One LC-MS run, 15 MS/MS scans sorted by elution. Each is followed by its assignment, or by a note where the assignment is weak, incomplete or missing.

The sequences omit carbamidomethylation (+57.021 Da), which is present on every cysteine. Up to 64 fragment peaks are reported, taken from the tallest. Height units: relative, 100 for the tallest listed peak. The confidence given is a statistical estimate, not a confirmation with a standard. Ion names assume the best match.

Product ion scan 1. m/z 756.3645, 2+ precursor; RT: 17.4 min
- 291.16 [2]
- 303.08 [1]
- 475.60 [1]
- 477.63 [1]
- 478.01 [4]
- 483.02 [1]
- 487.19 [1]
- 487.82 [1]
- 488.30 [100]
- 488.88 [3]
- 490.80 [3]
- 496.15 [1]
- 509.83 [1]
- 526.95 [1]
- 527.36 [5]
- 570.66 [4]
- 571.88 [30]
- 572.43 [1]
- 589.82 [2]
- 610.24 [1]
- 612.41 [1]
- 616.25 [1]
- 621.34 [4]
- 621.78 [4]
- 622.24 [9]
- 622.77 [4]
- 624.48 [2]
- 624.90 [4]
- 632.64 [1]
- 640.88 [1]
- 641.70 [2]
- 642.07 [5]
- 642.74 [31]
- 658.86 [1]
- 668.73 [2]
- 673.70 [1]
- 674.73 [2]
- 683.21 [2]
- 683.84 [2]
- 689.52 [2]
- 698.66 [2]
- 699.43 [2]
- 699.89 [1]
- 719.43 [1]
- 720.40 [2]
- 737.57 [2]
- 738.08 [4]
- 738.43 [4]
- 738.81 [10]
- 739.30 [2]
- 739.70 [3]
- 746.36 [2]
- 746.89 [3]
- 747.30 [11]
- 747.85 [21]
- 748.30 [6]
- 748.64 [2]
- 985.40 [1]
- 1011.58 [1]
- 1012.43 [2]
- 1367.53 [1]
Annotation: y(4) at 527.36, y(5) at 642.74, p-H2O 2+ at 747.30
Match: QEQDQAAVDSHRK
Posterior probability: 0.80
Alternatives: none found
Measured neutral mass: 1510.714 Da

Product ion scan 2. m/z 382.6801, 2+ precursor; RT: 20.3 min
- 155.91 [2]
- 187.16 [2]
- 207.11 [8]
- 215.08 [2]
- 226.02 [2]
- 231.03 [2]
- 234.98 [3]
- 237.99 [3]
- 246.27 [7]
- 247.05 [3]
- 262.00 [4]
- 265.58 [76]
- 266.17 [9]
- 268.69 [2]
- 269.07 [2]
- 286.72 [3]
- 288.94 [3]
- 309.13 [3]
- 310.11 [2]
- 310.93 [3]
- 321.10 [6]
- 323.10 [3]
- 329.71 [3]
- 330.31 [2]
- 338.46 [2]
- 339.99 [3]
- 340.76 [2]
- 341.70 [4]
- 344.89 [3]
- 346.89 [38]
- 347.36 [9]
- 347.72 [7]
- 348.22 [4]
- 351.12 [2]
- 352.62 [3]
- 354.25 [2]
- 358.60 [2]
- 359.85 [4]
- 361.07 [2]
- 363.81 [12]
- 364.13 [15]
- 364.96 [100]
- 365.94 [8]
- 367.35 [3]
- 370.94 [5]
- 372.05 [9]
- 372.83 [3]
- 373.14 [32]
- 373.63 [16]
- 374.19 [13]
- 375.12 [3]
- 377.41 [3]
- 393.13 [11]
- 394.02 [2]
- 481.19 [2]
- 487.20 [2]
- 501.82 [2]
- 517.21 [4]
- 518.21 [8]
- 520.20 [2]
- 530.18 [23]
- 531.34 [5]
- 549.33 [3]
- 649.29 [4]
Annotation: no assignments
Match: unidentified
Measured neutral mass: 763.346 Da

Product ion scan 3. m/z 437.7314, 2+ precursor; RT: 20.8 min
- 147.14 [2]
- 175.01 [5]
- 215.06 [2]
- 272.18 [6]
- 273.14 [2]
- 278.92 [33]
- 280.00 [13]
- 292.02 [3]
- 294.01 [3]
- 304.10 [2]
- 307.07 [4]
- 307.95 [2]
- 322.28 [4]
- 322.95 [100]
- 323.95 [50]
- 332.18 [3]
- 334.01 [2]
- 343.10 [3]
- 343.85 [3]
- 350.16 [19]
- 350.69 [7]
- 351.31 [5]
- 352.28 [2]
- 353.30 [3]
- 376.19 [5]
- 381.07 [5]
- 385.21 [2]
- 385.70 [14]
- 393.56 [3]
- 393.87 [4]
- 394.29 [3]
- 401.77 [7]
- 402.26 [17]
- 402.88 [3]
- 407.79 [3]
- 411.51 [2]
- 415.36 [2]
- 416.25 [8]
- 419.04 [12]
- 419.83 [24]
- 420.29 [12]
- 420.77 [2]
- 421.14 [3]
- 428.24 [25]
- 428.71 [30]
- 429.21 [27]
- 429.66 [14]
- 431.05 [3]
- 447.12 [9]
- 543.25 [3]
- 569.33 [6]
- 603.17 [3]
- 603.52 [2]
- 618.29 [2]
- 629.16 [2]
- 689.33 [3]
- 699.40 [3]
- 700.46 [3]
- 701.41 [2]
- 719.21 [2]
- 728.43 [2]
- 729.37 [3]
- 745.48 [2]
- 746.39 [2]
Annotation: y(1) at 175.01, y(2) at 272.18, y(3) at 428.24, y(4) at 543.25, y(6) 2+ at 402.26, b(3) at 332.18, b(4) at 447.12, b(5) at 603.17, y(5)-NH3 at 689.33, a(3) at 304.10, p-H2O 2+ at 428.71
Match: APYDRPR
Posterior probability: 0.90
Alternatives: none found
Precursor error: +2.9 ppm; Backbone bonds with an ion: 5 of 6; Measured neutral mass: 873.448 Da

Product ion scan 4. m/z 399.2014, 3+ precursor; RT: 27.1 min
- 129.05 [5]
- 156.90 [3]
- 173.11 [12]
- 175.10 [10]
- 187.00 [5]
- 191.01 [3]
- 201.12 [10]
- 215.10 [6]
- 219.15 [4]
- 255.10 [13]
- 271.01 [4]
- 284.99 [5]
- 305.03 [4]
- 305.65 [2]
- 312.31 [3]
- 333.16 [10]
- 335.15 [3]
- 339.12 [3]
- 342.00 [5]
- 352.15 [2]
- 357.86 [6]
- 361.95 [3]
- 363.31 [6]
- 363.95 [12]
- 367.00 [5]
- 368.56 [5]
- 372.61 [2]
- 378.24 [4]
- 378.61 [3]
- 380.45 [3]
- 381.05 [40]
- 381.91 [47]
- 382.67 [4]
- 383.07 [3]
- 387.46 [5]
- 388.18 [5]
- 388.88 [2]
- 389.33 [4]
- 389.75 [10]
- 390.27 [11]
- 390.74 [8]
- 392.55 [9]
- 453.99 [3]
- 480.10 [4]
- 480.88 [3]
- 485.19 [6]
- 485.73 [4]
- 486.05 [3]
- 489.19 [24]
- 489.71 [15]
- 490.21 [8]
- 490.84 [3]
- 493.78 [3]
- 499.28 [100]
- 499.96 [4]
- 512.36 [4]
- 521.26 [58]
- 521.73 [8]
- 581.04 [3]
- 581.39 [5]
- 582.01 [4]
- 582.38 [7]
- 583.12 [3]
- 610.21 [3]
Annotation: no assignments
Match: unassigned
Measured neutral mass: 1194.582 Da

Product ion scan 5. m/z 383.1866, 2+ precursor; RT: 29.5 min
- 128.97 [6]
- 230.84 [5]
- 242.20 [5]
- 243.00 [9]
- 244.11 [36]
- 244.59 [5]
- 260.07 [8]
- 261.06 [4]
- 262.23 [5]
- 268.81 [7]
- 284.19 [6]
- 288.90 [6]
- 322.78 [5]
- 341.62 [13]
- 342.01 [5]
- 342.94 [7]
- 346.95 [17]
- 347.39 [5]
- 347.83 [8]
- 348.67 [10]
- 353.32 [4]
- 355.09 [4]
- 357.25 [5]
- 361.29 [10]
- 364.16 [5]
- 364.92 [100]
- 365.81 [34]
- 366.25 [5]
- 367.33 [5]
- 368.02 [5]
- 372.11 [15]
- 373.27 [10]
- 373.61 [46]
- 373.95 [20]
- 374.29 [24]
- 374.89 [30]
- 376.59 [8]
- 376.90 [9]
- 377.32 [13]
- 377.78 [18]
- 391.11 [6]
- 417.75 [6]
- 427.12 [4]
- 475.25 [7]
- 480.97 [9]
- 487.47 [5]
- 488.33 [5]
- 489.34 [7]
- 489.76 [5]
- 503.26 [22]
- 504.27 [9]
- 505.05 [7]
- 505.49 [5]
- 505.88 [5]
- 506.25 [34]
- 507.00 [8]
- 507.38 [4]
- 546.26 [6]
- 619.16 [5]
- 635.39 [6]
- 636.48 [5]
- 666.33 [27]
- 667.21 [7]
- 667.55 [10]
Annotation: no assignments
Match: unknown
Measured neutral mass: 764.359 Da

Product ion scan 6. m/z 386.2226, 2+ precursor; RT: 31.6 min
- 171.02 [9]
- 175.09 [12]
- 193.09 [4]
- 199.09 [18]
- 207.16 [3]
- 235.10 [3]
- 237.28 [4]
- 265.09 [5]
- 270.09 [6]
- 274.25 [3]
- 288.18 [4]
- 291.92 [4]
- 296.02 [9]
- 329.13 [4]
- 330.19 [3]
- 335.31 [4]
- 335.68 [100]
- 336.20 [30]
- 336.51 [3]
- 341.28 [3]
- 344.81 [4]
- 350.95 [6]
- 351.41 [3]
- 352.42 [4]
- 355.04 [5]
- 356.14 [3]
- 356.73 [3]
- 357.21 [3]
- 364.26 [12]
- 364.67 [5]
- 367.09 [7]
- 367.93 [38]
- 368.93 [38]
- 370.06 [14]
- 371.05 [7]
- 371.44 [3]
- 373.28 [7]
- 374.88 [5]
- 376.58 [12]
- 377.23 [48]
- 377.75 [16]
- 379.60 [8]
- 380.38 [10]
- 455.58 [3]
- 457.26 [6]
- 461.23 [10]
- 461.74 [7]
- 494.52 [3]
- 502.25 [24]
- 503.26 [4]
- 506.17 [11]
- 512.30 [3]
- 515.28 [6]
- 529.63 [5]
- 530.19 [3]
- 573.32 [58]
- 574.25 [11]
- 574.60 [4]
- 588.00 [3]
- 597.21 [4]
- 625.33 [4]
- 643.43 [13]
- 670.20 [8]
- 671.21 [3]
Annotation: y(1) at 175.09, y(2) at 274.25, y(4) at 502.25, y(5) at 573.32, y(6) 2+ at 335.68, b(2) at 199.09, b(3) at 270.09, b(6) at 597.21, b(4)-H2O at 367.09, a(2) at 171.02, p-H2O 2+ at 377.23, y(4) isotope at 503.26, y(5) isotope at 574.25
Match: TPADLVR
Posterior probability: 0.45
Alternatives: TPADIVR - 0.15
The I/L forms fit the peaks equally well.
Measured neutral mass: 770.431 Da

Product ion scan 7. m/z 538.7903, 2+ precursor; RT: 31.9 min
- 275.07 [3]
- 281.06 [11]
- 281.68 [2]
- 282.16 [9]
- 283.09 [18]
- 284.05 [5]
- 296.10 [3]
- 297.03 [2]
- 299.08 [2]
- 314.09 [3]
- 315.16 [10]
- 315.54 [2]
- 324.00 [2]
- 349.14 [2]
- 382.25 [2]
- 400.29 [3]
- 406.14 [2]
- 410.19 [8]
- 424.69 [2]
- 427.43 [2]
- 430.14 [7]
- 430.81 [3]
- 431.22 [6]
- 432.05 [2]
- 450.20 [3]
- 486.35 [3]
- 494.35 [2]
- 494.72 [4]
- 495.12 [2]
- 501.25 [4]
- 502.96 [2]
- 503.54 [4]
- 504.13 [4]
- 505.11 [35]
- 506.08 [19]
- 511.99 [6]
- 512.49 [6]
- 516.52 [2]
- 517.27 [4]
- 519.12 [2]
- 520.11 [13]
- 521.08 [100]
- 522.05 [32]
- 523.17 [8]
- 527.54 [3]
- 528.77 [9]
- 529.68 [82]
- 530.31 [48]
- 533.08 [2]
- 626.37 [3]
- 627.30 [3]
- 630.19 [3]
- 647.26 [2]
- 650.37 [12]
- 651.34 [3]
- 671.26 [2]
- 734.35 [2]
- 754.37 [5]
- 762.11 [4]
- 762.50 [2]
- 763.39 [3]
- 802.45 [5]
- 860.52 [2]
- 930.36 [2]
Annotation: y(3) at 349.14, y(4) at 450.20, y(6) at 650.37, y(7) at 763.39, b(3) at 314.09, y(5)-NH3 at 520.11, y(8)-NH3 at 860.52, b(3)-H2O at 296.10, b(4)-NH3 at 410.19, p-H2O 2+ at 529.68, y(6) isotope at 651.34
Match: QANILSTSSR
Posterior probability: 0.35
Alternatives: none found
Measured neutral mass: 1075.566 Da

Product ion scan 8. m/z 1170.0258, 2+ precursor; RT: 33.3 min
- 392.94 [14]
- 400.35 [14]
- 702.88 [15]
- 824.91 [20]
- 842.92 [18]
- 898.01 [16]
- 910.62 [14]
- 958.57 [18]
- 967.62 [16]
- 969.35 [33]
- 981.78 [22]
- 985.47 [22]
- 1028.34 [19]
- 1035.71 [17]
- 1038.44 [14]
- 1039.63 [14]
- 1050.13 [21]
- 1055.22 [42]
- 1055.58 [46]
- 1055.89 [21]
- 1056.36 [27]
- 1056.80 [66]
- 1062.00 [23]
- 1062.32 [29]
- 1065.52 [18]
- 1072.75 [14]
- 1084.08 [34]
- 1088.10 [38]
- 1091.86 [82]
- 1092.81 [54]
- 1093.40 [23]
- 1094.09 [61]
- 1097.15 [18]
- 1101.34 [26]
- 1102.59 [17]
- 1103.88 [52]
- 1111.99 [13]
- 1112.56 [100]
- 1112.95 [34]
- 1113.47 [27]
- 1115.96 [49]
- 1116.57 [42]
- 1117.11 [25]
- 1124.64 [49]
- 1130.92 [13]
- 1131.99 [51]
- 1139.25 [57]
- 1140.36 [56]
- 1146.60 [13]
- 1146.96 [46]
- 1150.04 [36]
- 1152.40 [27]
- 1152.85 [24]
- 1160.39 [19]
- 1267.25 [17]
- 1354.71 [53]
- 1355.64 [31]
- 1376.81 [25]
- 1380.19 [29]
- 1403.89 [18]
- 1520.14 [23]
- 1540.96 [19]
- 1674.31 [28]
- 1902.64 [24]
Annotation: no assignments
Match: no confident match
Measured neutral mass: 2338.037 Da

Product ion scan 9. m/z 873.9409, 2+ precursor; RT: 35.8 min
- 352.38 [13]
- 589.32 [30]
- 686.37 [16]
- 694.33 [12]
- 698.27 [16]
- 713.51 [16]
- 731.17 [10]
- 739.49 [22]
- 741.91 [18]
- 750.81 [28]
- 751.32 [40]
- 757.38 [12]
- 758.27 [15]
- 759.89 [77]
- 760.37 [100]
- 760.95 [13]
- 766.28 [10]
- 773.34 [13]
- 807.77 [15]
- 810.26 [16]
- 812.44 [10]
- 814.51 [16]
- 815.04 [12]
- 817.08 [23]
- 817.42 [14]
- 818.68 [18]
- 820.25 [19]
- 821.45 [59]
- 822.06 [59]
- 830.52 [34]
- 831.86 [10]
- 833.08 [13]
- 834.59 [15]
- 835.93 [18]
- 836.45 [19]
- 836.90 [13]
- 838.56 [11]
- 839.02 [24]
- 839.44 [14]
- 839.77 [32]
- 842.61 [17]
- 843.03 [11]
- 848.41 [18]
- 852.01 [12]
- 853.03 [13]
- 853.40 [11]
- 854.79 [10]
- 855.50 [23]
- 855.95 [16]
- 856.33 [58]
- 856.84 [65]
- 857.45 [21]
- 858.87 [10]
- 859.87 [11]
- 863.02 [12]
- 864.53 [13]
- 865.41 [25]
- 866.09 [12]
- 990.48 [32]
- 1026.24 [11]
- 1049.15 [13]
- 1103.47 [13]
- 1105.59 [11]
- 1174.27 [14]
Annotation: y(8) at 830.52, y(9) at 990.48, y(10) at 1103.47, y(14) 2+ at 760.37, y(15) 2+ at 817.42, b(7) at 757.38, y(8)-H2O at 812.44, b(7)-H2O at 739.49
Match: LDEGTKICAETGVTPR
Posterior probability: 0.70
Alternatives: none found
Measured neutral mass: 1745.867 Da

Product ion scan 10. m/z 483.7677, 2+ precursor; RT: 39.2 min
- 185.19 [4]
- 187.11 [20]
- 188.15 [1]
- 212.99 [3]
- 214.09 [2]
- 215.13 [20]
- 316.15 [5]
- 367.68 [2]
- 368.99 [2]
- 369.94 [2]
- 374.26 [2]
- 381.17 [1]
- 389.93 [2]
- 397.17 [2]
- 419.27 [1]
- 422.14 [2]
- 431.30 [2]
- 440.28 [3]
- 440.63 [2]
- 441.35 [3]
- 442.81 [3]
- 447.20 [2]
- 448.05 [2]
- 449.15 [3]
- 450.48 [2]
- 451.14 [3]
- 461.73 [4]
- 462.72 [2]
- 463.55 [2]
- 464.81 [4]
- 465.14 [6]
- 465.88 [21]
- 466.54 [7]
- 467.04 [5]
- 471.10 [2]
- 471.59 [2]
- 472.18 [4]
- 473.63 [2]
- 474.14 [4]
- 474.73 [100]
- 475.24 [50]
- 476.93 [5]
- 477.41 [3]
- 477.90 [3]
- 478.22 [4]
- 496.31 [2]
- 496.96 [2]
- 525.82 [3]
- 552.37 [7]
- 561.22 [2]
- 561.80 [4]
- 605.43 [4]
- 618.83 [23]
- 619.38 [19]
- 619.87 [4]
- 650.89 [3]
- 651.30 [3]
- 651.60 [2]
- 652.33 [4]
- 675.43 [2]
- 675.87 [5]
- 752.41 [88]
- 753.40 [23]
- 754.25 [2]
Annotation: no assignments
Match: none found
Measured neutral mass: 965.521 Da

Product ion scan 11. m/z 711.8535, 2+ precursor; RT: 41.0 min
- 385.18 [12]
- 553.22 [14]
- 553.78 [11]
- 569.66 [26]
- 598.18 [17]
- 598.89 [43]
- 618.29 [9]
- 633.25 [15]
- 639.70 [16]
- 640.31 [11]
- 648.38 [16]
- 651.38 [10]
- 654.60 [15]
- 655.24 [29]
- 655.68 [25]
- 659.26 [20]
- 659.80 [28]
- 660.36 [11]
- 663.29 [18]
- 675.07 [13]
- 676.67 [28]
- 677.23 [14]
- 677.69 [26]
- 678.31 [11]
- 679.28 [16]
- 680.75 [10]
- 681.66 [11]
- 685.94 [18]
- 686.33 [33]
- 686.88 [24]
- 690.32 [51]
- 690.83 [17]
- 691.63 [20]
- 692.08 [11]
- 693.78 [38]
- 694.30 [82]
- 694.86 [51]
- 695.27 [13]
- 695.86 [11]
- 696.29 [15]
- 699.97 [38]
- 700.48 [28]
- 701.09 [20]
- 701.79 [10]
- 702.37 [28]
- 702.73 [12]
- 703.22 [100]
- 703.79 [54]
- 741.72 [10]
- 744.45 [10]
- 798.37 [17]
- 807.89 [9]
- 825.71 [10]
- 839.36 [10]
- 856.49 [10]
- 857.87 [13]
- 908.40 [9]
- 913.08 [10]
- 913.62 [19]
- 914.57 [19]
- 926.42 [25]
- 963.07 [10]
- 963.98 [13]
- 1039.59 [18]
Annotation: no assignments
Match: unknown
Measured neutral mass: 1421.692 Da

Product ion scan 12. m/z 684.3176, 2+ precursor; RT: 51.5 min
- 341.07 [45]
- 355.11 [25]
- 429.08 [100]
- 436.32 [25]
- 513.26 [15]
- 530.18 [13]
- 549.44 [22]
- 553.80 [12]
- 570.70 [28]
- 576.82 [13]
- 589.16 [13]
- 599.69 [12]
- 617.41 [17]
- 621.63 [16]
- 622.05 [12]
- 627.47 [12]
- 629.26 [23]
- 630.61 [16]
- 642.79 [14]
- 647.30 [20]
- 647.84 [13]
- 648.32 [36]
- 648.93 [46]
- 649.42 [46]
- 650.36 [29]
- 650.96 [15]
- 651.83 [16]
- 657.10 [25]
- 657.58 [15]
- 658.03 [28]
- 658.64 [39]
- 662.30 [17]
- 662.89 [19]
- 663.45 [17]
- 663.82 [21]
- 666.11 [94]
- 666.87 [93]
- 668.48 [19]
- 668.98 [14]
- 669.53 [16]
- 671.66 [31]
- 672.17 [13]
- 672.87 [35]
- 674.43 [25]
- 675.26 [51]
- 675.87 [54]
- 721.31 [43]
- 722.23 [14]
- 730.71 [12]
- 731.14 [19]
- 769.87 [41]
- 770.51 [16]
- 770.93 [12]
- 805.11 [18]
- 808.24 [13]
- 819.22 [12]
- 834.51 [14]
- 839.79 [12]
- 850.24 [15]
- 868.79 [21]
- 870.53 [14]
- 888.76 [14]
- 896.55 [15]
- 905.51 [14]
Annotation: y(3) at 436.32, y(4) at 549.44, y(6) at 721.31, b(5) at 647.30, b(7) at 819.22, b(4)-H2O at 530.18, b(5)-H2O at 629.26, p-H2O 2+ at 675.26, y(6) isotope at 722.23
Match: ECEEVATLFNR
Posterior probability: 0.40
Alternatives: none found
Measured neutral mass: 1366.621 Da

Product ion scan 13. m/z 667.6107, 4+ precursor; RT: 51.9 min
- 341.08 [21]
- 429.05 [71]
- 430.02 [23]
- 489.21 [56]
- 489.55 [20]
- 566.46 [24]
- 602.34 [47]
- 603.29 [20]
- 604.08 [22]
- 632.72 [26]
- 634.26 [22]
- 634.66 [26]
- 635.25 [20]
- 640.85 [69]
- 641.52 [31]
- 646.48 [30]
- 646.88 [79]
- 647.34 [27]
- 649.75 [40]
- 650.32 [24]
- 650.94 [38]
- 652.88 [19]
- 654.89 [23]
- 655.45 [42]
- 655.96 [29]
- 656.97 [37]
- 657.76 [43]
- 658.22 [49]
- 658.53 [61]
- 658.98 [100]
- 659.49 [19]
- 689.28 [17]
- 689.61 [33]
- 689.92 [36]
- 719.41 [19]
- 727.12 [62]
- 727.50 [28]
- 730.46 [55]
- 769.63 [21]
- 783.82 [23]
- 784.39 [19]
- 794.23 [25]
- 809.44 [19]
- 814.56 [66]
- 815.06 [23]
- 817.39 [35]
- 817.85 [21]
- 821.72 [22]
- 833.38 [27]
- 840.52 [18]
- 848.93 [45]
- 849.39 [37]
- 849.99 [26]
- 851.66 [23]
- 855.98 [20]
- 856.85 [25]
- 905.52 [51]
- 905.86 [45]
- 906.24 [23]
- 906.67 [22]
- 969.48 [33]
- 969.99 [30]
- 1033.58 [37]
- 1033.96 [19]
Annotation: y(4) at 489.21, y(5) at 602.34, y(6) at 730.46, b(3) at 341.08, b(15) 2+ at 848.93, b(16) 2+ at 905.52, b(17) 2+ at 969.48, b(17) 3+ at 646.88, b(18) 2+ at 1033.58, b(18) 3+ at 689.61, y(5) isotope at 603.29
Match: ILNTIRNSEELREGAIQQLENAR
Posterior probability: 0.90
Alternatives: none found
Precursor error: +1.4 ppm; Backbone bonds with an ion: 6 of 22; Species: Arabidopsis thaliana; Measured neutral mass: 2666.414 Da

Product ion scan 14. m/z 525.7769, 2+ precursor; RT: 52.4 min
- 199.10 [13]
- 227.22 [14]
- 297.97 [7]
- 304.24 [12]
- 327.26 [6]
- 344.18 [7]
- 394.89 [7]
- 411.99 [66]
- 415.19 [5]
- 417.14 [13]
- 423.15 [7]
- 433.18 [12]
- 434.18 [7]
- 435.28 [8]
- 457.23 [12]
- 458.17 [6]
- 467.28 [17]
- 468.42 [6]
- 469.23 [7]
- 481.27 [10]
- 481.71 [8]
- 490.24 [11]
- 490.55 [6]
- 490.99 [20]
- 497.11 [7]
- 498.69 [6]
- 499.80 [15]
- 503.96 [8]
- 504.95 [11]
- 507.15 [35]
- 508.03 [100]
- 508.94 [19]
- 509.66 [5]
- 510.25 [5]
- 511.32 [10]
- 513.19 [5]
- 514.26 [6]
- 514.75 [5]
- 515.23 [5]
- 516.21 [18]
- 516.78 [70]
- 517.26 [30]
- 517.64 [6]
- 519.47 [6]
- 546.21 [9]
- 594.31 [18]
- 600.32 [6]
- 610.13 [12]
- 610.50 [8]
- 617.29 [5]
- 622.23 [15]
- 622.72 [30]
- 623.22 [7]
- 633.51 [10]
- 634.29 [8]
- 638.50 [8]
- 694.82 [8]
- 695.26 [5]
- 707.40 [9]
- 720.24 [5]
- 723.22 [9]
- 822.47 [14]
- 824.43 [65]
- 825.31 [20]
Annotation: y(2) at 304.24, y(3) at 417.14, y(4) at 546.21, y(6) at 822.47, y(6) 2+ at 411.99, p-H2O 2+ at 516.78
Match: DLYLELER
Posterior probability: 0.50
Alternatives: none found
Measured neutral mass: 1049.539 Da

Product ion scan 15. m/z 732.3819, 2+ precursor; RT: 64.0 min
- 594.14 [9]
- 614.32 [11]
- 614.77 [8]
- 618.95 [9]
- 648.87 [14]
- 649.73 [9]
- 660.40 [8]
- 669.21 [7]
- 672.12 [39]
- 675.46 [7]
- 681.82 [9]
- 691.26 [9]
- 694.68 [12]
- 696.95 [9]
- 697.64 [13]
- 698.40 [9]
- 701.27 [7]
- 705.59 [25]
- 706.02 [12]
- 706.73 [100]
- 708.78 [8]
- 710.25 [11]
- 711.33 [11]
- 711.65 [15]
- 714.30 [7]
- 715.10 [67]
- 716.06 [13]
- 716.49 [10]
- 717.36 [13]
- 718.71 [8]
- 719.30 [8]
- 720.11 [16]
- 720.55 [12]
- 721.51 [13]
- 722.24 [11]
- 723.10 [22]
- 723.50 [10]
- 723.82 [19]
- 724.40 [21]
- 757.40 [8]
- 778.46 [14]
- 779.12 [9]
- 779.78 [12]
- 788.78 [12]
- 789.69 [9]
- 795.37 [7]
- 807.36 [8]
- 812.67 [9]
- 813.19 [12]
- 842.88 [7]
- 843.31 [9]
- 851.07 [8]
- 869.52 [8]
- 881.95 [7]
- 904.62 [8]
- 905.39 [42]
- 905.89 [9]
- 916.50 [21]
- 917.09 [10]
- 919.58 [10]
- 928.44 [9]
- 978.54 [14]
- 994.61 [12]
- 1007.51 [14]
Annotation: no assignments
Match: not identified
Measured neutral mass: 1462.749 Da

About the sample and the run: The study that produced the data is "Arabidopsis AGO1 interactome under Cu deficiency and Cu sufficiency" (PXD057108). This sample is of Arabidopsis thaliana origin. Conditions of this sample: strain: Col-0; material: seedlings; time: 12 days growth; extract: Strep-Tactin affinity purification of TST-AGO1 complexes. The peptides result from digestion with trypsin. The fragmentation method was CID, and the measurements were made on Orbitrap Fusion. Low-resolution MS/MS; allow 0.5 m/z on fragment masses.